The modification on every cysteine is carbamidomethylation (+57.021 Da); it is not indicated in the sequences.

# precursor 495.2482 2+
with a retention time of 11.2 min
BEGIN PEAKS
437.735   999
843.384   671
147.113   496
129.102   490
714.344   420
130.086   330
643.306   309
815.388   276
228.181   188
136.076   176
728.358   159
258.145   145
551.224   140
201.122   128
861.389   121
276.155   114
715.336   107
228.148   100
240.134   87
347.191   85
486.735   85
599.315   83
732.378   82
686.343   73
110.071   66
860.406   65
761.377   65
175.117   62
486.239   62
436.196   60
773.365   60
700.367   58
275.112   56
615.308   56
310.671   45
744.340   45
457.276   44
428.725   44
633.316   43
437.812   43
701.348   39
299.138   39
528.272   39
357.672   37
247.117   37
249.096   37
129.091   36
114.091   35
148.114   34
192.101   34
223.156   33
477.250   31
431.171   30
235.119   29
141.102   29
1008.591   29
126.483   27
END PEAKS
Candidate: unassigned
Precursor neutral mass: 988.482 Da

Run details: Organism: Equus caballus. Proteolytic enzyme: trypsin. Mass spectrometer: Q Exactive HF. Fragmentation method: HCD.